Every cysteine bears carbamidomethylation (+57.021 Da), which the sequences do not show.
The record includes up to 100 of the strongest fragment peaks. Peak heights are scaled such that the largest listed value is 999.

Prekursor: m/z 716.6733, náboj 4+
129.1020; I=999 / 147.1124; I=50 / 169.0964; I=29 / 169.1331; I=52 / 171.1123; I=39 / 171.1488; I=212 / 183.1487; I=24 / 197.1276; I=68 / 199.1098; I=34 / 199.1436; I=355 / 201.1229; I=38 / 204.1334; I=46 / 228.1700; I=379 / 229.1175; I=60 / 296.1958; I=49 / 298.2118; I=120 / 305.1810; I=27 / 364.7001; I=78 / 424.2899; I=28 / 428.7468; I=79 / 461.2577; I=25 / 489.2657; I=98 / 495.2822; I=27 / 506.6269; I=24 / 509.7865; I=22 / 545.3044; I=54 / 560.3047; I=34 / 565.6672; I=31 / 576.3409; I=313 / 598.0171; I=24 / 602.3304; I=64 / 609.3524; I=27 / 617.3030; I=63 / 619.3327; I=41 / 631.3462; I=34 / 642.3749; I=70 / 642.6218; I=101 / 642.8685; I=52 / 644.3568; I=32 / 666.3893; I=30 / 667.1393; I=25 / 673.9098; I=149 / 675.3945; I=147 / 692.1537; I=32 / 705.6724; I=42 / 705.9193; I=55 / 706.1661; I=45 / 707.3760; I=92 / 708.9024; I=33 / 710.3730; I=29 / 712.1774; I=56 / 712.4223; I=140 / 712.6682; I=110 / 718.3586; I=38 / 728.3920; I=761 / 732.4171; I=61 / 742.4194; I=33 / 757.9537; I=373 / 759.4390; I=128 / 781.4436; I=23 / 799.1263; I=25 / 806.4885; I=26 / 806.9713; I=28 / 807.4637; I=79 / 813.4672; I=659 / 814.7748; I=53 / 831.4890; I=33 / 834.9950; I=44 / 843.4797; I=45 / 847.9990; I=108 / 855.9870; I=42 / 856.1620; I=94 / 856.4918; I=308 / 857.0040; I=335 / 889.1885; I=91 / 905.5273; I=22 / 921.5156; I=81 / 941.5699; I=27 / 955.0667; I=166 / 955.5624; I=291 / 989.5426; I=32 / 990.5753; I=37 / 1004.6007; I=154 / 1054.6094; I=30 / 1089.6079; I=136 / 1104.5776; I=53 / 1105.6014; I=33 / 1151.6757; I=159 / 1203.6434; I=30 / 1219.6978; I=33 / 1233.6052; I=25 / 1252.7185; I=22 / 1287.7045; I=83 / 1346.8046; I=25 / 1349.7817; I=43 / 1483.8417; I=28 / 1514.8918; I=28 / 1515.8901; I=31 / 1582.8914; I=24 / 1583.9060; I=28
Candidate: VVVKPVTRPTTPAPAPTPVVKPAAPSTGK
Assignment confidence: almost certain
Monoisotopic mass: 2862.6695 Da
Intensity explained: 80%
Backbone bonds with an ion: 18 of 28
Protein match: Biotin carboxyl carrier protein of acetyl-CoA carboxylase (DWX27_04510, A0A412PGY8)
Precursor neutral mass: 2862.664 Da
Order not shown by the fragments: P5-T11, P12-A13, P14-A15, P25-S26
Peak annotations: y1-H2O = 129.1020, y1 = 147.1124, int. PA = 169.0964, int. PV-CO = 169.1331, a2 = 171.1488, int. PV = 197.1276, b2 = 199.1436, int. VT = 201.1229, y2 = 204.1334, int. VK = 228.1700, int. PVV = 296.1958, b3 = 298.2118, y3 = 305.1810, y8^2 = 364.7001, int. VVKP = 424.2899, y9^2 = 428.7468, y5 = 489.2657, y16^3 = 506.6269, y6 = 560.3047, y12^2 = 576.3409, y7 = 631.3462, y26^4 = 642.3749, y26^4 M+1 = 642.6218, y26^4 M+2 = 642.8685, y14-H2O^2 = 666.3893, y27^4 = 667.1393, b13^2 = 673.9098, y14^2 = 675.3945, y8-H2O = 710.3730, prec-H2O^4 = 712.1774, prec-NH3^4 = 712.4223, prec-NH3^4 M+1 = 712.6682, y8 = 728.3920, b15^2 = 757.9537, y16^2 = 759.4390, b16^2 = 806.4885, y25^3 = 813.4672, y18^2 = 843.4797, b17-H2O^2 = 847.9990, y26^3 = 856.1620, y9 = 856.4918, b17^2 = 857.0040, y27^3 = 889.1885, b18^2 = 905.5273, b19^2 = 955.0667, y10 = 955.5624, b20^2 = 1004.6007, y11 = 1054.6094, y12 = 1151.6757, y25^2 = 1219.6978, y13 = 1252.7185, b13 = 1346.8046, y14 = 1349.7817, b15 = 1514.8918, b15 M+1 = 1515.8901
Probable co-eluting peptide: EVVDGTVIAMNKR [z=2] - b2 = 229.1175, y5 = 619.3327, y6 = 732.4171, y7 = 831.4890, y10 = 1104.5776, y11 = 1203.6434

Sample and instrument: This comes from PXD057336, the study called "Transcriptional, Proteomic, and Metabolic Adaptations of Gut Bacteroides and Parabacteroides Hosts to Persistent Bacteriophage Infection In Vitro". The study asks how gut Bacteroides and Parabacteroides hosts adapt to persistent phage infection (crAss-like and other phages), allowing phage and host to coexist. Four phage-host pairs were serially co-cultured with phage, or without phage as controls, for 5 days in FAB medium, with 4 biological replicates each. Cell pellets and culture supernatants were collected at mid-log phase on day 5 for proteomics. Digested with trypsin. Measured on Orbitrap Exploris 480 (HCD).